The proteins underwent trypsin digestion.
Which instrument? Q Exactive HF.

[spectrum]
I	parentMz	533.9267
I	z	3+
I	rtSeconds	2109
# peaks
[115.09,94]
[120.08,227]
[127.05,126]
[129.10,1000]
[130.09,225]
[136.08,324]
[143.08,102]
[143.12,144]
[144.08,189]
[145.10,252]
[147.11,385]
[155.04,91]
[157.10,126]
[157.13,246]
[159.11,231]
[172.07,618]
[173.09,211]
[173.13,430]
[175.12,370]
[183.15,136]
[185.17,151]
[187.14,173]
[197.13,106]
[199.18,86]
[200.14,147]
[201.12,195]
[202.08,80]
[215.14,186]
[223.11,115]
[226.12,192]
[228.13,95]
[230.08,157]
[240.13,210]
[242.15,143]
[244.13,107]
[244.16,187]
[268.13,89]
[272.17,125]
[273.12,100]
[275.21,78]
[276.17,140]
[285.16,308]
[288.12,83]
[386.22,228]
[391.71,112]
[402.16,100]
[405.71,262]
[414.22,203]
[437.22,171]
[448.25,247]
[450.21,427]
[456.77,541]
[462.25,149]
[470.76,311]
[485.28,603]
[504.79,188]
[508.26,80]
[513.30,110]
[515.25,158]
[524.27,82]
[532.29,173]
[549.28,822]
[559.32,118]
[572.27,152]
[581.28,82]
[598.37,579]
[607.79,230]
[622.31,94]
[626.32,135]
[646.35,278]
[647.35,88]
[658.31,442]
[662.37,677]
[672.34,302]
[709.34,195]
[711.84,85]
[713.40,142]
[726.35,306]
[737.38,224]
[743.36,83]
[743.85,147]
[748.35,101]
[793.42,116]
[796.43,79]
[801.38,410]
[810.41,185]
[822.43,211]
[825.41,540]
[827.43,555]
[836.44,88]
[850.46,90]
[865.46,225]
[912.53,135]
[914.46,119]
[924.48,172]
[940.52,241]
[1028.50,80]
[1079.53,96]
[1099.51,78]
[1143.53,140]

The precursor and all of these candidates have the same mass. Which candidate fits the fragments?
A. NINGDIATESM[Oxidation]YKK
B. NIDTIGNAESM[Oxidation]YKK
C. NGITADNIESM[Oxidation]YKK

The peptide is NGITADNIESM[Oxidation]YKK (C).

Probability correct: 99%
Peak labels: 129.10 [y1-H2O], 172.07 [b2], 658.31 [y11²⁺], 801.38 [y6], 147.11 [y1], 136.08 [Y immonium], 285.16 [b3], 672.34 [y5], 607.79 [y10²⁺], 130.09 [y1-NH3], 737.38 [y6-CH4SO], 144.08 [a2], 572.27 [b6], 1143.53 [y9], 626.32 [y11-CH4SO²⁺], 914.46 [y7], 1079.53 [y9-CH4SO], 155.04 [b2-NH3], 850.46 [y7-CH4SO], 268.13 [b3-NH3], 743.36 [y13²⁺], 1028.50 [y8], 275.21 [y2]
Apparently also in the isolation window: KREELGNILVQM[Oxidation]R (3+, m/z 534.63): 175.12 [y1], 450.21 [y3], 549.28 [y4], 662.37 [y5], 827.43 [b7], 940.52 [b8]